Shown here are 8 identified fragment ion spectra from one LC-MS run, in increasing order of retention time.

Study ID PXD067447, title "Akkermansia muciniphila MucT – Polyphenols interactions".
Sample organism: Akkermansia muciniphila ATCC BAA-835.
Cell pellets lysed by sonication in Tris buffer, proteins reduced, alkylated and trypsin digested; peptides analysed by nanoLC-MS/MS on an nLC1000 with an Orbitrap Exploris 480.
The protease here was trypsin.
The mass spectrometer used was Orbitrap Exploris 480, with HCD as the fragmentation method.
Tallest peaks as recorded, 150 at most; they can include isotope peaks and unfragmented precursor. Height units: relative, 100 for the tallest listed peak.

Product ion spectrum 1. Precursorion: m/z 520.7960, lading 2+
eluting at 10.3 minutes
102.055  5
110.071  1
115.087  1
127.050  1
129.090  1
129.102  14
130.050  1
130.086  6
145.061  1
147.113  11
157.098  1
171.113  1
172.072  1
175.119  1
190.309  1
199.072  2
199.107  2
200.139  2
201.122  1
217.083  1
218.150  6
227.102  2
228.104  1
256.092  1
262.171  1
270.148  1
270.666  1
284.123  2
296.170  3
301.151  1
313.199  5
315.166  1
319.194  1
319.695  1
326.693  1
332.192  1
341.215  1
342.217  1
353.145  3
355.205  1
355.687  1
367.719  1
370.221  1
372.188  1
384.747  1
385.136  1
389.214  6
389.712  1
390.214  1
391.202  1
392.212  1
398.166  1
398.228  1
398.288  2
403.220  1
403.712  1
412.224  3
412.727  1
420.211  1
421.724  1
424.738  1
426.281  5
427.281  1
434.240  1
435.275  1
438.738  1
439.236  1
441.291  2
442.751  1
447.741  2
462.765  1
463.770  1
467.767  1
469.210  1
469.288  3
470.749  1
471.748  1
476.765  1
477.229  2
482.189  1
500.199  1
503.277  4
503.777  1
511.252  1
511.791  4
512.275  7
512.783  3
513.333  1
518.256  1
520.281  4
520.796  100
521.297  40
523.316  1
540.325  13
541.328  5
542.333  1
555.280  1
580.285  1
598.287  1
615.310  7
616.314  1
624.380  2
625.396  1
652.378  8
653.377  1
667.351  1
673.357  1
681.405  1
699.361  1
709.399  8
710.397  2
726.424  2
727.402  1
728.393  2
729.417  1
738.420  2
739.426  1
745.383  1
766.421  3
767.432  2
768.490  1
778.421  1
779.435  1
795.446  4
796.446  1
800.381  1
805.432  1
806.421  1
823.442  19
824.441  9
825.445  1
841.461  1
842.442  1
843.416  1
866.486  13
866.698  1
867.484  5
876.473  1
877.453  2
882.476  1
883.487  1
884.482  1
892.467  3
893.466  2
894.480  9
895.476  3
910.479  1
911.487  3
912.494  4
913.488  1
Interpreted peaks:
147.113	y1 +K
218.150	y2 +A
332.192	y3 +N
389.214	y4 +G
518.256	y5 +E
615.310	y6 +P
728.393	y7 +I
442.751	y8++ +R
157.098	b2 +GV
313.199	b3 +R
426.281	b4 +I
262.171	b5++ +P
652.378	b6 +E
326.693	b6++
709.399	b7 +G
355.205	b7++
823.442	b8 +N
412.224	b8++
894.480	b9 +A
447.741	b9++
130.086	y1-NH3
200.139	y2-H2O
201.122	y2-NH3
315.166	y3-NH3
372.188	y4-NH3
598.287	y6-NH3
866.486	y8-H2O
434.240	y8-NH3++
296.170	b3-NH3
805.432	b8-H2O
806.421	b8-NH3
403.220	b8-H2O++
403.712	b8-NH3++
876.473	b9-H2O
877.453	b9-NH3
438.738	b9-H2O++
129.102	a2
398.288	a4
624.380	a6
681.405	a7
795.446	a8
511.791	prec-H2O++
520.796	prec++
172.072	int GN
199.107	int PE-CO
227.102	int PE
284.123	int PEG
398.166	int PEGN
102.055	immonium E
228.104	int PE M+1
390.214	y4 M+1
412.727	b8++ M+1
427.281	b4 M+1
439.236	b9-H2O++ M+1
521.297	prec++ M+1
616.314	y6 M+1
653.377	b6 M+1
710.397	b7 M+1
796.446	a8 M+1
824.441	b8 M+1
825.445	b8 M+2
867.484	y8-H2O M+1
895.476	b9 M+1
Suggested sequence: GVRIPEGNAK (confident)
PTMs: none
Monoisotopic mass: 1039.5774 Da
Source protein: Pseudouridine synthase (Amuc_0242, B2UMD6)

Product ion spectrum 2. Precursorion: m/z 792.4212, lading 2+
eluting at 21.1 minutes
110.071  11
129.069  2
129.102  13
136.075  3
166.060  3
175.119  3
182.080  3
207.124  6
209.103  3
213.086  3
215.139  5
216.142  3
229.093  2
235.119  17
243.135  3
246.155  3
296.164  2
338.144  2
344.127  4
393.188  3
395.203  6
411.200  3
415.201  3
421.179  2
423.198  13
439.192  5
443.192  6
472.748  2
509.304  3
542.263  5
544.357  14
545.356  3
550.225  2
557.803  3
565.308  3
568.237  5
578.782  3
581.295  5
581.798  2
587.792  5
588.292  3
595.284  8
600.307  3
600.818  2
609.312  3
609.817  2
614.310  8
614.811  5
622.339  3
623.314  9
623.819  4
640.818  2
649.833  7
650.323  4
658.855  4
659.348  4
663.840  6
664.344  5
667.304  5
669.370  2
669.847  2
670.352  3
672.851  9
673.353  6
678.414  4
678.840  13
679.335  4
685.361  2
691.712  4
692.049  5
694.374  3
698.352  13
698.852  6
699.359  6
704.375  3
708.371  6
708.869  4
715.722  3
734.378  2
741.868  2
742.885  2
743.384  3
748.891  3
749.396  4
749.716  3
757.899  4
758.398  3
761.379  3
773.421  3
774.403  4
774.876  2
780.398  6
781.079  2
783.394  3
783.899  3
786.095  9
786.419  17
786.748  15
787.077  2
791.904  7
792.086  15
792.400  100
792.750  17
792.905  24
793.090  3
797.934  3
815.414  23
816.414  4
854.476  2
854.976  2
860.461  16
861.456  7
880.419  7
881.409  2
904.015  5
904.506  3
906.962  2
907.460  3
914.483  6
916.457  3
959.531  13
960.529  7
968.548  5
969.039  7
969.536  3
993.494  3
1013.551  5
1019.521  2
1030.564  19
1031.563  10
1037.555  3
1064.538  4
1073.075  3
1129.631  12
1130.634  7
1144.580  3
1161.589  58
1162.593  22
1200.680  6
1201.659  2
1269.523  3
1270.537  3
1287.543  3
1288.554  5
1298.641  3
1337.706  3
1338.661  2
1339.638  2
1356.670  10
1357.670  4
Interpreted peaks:
175.119	y1 +R
815.414	y7
914.483	y8 +V
1144.580	y10 +MV
1356.670	y12 +PD
678.840	y12++
742.885	y13++ +K
670.352	b6
1013.551	b9 +VPF
1338.661	y12-H2O
1339.638	y12-NH3
734.378	y13-NH3++
110.071	immonium H
743.384	y13++ M+1
816.414	y7 M+1
1357.670	y12 M+1
Suggested sequence: VKPDMVVPFHTASR (probable)
PTMs: none
Monoisotopic mass: 1582.8290 Da
Source protein: Aminotransferase (Amuc_1749, B2UML1)

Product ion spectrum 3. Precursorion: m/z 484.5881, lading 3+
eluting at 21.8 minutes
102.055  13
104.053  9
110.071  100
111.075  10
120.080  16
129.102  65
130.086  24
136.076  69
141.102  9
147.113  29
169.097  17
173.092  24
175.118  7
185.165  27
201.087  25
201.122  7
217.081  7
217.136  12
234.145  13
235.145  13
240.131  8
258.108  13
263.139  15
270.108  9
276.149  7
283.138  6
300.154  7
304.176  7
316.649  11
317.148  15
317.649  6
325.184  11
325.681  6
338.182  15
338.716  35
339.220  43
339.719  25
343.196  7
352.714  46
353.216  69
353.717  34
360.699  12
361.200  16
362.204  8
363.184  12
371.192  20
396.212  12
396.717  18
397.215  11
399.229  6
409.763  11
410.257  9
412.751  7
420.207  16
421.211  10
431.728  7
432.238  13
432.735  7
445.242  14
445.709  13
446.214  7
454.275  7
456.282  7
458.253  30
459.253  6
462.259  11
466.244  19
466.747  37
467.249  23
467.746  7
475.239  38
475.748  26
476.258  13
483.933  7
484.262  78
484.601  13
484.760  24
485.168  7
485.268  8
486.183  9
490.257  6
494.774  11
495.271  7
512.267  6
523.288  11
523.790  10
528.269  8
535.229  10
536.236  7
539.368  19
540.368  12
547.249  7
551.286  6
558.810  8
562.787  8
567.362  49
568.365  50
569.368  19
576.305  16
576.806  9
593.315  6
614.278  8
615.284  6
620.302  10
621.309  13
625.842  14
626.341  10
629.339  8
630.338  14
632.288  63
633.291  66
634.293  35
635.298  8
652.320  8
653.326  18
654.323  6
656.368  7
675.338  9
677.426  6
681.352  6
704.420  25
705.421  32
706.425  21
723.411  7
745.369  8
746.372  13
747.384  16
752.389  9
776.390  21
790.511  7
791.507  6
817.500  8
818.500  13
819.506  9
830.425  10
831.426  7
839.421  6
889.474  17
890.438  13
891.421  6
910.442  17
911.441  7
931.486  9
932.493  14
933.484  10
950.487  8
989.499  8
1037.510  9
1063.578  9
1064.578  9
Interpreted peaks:
147.113	y1 +K
234.145	y2 +S
747.384	y6
910.442	y7 +Y
512.267	y8++ +L
562.787	y9++ +T
620.302	y10++ +D
653.326	b11++
129.102	y1-H2O
130.086	y1-NH3
240.131	y4-NH3++
185.165	a2
110.071	immonium H
136.076	immonium Y
111.075	immonium H M+1
911.441	y7 M+1
Suggested sequence: IVDTLYNHVYSK (probable) / AEVYVLTKEEGGR picked at isotope +1 (unlikely)
More than one peptide fits the precursor and some of the fragments.
PTMs: none
Monoisotopic mass: 1450.7456 Da
Source protein: Transcriptional regulator, MarR family (Amuc_2028, B2UP67)
Probably mixed in: PRLSIHLPDGSEK (3+), giving y3 363.184, y4 420.207, b4 454.275, b5 567.362, y6 632.288, b6 704.420, y7 745.369, b7 817.500

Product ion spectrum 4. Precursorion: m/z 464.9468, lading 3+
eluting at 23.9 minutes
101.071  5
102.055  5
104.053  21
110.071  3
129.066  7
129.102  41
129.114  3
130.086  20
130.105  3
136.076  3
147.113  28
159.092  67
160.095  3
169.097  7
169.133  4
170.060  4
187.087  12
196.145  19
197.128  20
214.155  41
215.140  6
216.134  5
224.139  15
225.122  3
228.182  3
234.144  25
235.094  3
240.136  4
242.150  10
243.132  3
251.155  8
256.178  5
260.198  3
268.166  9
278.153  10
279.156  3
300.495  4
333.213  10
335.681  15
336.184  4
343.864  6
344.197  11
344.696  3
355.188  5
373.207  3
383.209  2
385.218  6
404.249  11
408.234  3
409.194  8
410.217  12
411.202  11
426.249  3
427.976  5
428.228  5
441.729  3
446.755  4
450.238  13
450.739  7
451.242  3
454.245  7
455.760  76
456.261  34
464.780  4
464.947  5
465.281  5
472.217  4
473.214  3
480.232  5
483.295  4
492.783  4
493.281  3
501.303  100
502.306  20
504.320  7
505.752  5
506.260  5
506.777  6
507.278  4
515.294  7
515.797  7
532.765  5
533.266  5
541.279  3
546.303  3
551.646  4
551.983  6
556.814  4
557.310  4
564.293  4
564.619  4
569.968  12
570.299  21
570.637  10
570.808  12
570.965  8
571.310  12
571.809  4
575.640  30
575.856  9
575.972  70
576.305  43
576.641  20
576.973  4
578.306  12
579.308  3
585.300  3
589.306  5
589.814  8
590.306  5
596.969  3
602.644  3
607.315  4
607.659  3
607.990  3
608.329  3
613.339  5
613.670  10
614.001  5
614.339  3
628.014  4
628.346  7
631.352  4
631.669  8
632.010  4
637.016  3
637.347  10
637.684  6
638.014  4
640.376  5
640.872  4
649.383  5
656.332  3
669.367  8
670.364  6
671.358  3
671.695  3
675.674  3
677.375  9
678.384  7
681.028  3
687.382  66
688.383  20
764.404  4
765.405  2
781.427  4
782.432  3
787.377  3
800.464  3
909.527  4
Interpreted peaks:
147.113	y1 +K
260.198	y2 +L
504.320	y4 +PF
781.427	y6 +YN
909.527	y7 +K
575.856	y9++ +KI
640.376	y10++ +E
243.132	b2 +LE
129.102	y1-H2O
130.086	y1-NH3
764.404	y6-NH3
446.755	y7-NH3++
225.122	b2-H2O
234.144	b4-NH3++
215.140	a2
464.947	prec+++
102.055	immonium E
136.076	immonium Y
130.105	y1-H2O M+1
465.281	prec+++ M+1
765.405	y6-NH3 M+1
782.432	y6 M+1
Suggested sequence: LEKIKYNPFLK (probable)
PTMs: none
Monoisotopic mass: 1391.8177 Da
Source protein: Large ribosomal subunit protein bL33 (rpmG, B2ULP6)
Probably mixed in: QIWPAVSK (2+), giving b2 242.150, y3 333.213, y4 404.249, b3 428.228, y5 501.303, y6 687.382, y7 800.464

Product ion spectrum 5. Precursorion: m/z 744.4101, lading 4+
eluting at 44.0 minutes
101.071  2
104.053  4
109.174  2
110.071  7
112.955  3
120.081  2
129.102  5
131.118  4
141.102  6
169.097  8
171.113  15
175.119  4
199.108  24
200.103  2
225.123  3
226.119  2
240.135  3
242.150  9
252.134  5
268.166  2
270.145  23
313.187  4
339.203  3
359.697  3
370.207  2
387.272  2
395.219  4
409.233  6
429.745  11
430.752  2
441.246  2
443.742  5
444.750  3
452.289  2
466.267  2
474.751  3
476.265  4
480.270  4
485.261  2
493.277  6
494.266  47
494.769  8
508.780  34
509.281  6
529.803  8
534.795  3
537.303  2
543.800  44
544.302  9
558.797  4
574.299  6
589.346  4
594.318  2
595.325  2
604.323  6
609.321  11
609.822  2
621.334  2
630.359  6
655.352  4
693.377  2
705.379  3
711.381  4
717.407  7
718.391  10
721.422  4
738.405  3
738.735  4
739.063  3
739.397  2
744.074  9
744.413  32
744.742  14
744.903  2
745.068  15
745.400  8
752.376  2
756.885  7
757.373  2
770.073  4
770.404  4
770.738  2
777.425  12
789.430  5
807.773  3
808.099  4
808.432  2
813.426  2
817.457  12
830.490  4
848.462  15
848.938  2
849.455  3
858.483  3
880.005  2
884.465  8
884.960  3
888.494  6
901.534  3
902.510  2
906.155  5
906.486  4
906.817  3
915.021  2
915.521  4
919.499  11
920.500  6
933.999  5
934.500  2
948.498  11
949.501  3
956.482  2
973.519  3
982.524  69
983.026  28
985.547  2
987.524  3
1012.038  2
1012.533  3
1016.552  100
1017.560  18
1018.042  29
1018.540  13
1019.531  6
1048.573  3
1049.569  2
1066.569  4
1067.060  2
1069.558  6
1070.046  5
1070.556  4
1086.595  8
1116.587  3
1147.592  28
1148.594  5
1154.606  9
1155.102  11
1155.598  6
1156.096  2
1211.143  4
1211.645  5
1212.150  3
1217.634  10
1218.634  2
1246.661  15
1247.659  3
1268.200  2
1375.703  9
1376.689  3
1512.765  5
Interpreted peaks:
175.119	y1 +R
476.265	y4 +GLM
604.323	y5 +Q
717.407	y6 +L
830.490	y7 +I
901.534	y8 +A
1012.038	y18++
1069.558	y19++ +D
770.073	y21+++ +GL
1211.143	y22++ +L
807.773	y22+++
242.150	b2 +IQ
370.207	b3 +Q
441.246	b4 +A
1154.606	b11
225.123	b2-NH3
537.303	b5-NH3
101.071	immonium Q
104.053	immonium M
120.081	immonium F
770.404	y21+++ M+1
770.738	y21+++ M+2
1012.533	y18++ M+1
1211.645	y22++ M+1
1212.150	y22++ M+2
Suggested sequence: IQQALLGLDSDESVKKNSFAILQGLMR (probable)
PTMs: none
Monoisotopic mass: 2973.5957 Da
Source protein: Non-specific serine/threonine protein kinase (Amuc_1769, B2UMN1)
Probably mixed in: TPAPVAALHEVMPAAFNELVR (3+), giving b2 199.108, b3 270.145, y3 387.272, b5 466.267, y5 630.359, b8 721.422, y6 777.425, y7 848.462, b9 858.483, y8 919.499, b10 987.524, y9 1016.552, b11 1086.595, y10 1147.592, b12 1217.634, y11 1246.661, y12 1375.703, y13 1512.765

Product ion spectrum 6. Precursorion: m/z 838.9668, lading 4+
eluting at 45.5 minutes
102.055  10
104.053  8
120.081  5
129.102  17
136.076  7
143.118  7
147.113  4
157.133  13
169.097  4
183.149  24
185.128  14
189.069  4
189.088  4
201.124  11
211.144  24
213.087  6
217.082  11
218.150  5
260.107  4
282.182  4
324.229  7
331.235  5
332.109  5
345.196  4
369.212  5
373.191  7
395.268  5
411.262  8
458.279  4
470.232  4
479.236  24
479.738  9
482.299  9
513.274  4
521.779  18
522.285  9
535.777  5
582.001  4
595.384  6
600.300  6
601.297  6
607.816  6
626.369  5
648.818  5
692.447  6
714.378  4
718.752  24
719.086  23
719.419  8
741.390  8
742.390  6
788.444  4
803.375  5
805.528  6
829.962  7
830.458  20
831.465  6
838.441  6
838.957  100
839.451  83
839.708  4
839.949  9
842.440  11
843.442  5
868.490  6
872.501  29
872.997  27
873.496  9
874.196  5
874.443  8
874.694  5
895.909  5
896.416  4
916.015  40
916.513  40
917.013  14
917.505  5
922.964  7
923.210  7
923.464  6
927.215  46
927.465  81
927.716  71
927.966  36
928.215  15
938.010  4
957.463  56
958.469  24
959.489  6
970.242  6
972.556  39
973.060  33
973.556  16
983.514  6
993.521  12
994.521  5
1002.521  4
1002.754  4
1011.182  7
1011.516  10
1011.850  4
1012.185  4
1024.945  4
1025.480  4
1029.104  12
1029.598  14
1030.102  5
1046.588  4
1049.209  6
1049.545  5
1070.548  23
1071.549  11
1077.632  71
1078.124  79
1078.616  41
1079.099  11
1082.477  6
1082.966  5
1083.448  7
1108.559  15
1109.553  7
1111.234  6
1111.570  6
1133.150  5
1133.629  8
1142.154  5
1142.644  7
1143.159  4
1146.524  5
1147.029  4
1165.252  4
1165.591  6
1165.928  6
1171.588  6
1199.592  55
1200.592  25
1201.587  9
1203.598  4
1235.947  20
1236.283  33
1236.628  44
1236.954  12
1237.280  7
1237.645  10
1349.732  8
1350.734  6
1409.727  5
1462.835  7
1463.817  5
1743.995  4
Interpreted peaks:
147.113	y1 +K
218.150	y2 +A
331.235	y3 +I
830.458	y8
993.521	y9 +Y
1108.559	y10 +D
1349.732	y12 +IK
1743.995	y16
872.501	y16++
582.001	y16+++
916.015	y17++ +S
972.556	y18++ +I
1029.104	y19++ +L
1077.632	y20++ +P
718.752	y20+++
1142.154	y21++ +E
217.082	b2 +TD
332.109	b3 +D
714.378	b6 +IRI
842.440	b7 +Q
957.463	b8 +D
479.236	b8++
1070.548	b9 +I
535.777	b9++
1199.592	b10 +E
600.300	b10++
648.818	b11++ +P
1409.727	b12 +L
129.102	y1-H2O
201.124	y2-NH3
1133.150	y21-H2O++
1133.629	y21-NH3++
470.232	b8-H2O++
189.088	a2
838.957	prec++++
157.133	int AI-CO
169.097	int PA
183.149	int PL-CO
185.128	int AI
211.144	int PL
282.182	int PAI
324.229	int PLI
369.212	int ISPA
395.268	int PAIL
411.262	int PLIS
102.055	immonium E
136.076	immonium Y
479.738	b8++ M+1
719.086	y20+++ M+1
719.419	y20+++ M+2
831.465	y8 M+1
843.442	b7 M+1
872.997	y16++ M+1
873.496	y16++ M+2
916.513	y17++ M+1
917.013	y17++ M+2
958.469	b8 M+1
973.060	y18++ M+1
973.556	y18++ M+2
994.521	y9 M+1
1029.598	y19++ M+1
1030.102	y19++ M+2
1071.549	b9 M+1
1078.124	y20++ M+1
1109.553	y10 M+1
1200.592	b10 M+1
1201.587	b10 M+2
1350.734	y12 M+1
Suggested sequence: TDDIRIQDIEPLISPAILIKDYPATTEIAK (confident)
PTMs: none
Monoisotopic mass: 3351.8177 Da
Source protein: Phospho-2-dehydro-3-deoxyheptonate aldolase (Amuc_0744, B2UQ45)

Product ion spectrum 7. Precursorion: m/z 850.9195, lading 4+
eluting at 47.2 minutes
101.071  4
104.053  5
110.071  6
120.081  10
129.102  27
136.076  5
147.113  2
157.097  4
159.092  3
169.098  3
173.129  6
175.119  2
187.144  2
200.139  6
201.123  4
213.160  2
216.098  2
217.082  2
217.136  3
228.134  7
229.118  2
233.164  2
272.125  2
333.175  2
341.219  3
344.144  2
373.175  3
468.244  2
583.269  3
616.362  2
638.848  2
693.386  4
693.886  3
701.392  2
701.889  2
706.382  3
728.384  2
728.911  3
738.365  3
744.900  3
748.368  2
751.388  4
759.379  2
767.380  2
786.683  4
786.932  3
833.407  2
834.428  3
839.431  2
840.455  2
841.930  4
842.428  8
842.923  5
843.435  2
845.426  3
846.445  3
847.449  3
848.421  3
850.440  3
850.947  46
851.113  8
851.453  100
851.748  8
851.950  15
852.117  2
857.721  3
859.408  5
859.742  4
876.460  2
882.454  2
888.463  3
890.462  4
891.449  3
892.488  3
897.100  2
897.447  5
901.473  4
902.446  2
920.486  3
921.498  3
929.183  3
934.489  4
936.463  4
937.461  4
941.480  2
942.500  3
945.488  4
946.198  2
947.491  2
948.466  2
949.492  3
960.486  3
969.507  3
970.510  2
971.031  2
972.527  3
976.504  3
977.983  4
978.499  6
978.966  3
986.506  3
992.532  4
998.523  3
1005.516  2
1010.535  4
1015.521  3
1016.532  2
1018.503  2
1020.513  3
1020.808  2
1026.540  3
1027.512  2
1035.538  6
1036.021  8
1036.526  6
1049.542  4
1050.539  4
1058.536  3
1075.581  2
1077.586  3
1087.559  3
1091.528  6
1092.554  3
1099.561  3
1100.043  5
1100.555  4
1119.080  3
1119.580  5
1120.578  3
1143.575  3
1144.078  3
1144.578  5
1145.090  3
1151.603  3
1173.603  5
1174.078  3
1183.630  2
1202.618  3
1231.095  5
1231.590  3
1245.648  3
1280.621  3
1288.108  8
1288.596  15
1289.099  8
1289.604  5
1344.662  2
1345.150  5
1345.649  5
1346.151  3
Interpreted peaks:
147.113	y1 +K
333.175	y3 +GE
616.362	y6 +GIL
706.382	y13++
949.492	y16++ +NWW
977.983	y17++ +G
1288.108	y22++
1344.662	y23++ +I
157.097	b2 +GV
272.125	b3 +D
373.175	b4 +T
941.480	b9
468.244	b5-H2O
583.269	b6-NH3
129.102	a2
101.071	immonium Q
110.071	immonium H
120.081	immonium F
159.092	immonium W
Suggested sequence: GVDTLNLIDDFQDGNWWHTSKDNIGILGEK (probable)
PTMs: none
Monoisotopic mass: 3399.6371 Da
Source protein: Peptidase M28 (Amuc_0134, B2ULT4)

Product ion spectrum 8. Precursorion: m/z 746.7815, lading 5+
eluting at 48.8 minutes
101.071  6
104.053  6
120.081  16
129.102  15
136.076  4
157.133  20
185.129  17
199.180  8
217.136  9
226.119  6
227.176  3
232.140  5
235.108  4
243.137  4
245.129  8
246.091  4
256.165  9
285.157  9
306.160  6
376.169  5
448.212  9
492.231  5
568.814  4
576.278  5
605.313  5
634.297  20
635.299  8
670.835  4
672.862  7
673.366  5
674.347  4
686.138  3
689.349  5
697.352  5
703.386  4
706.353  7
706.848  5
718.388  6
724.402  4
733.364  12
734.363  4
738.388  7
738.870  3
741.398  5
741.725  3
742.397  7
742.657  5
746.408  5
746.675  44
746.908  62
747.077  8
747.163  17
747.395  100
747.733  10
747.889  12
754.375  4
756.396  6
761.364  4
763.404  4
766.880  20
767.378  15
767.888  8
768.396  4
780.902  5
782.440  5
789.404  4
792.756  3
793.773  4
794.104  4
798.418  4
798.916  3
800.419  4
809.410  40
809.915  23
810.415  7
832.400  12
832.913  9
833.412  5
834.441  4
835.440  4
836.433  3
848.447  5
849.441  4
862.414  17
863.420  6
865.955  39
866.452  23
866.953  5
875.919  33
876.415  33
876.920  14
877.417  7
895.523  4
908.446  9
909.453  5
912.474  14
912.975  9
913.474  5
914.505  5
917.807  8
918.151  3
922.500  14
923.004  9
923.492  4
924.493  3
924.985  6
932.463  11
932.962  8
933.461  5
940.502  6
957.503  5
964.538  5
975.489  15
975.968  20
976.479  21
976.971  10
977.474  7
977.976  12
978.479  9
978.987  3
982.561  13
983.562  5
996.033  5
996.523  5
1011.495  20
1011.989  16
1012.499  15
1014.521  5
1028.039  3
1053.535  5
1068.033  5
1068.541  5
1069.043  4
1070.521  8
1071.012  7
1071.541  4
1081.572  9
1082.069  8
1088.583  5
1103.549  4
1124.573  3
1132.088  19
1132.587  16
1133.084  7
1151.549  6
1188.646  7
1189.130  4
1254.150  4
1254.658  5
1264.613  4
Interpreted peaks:
766.880	y14++
832.400	y15++ +M
875.919	y16++ +S
932.463	y17++ +I
975.968	y18++ +S
1011.495	y19++ +A
1068.033	y20++ +L
1103.549	y21++ +A
185.129	b2 +AL
256.165	b3 +A
706.353	b14++
798.418	b16++ +LA
697.352	b14-H2O++
754.375	b15-NH3++
789.404	b16-H2O++
924.985	b19-H2O++
157.133	a2
101.071	immonium Q
104.053	immonium M
706.848	b14++ M+1
767.378	y14++ M+1
798.916	b16++ M+1
876.415	y16++ M+1
876.920	y16++ M+2
877.417	y16++ M+3
932.962	y17++ M+1
933.461	y17++ M+2
1011.989	y19++ M+1
1012.499	y19++ M+2
1068.541	y20++ M+1
1069.043	y20++ M+2
Suggested sequence: ALALCPQPDKTTGDLALASISMGEAMLEAGRKDEAR (probable)
PTMs: none
Monoisotopic mass: 3728.8536 Da
Source protein: Tetratricopeptide TPR_2 repeat protein (Amuc_1716, B2UMH8)
Probably mixed in: VGQMTDYDKLILEVWTDGR (3+), giving y2 232.140, b3 285.157, y5 634.297, y6 733.364, y8 975.489, y9 1088.583, b10 1151.549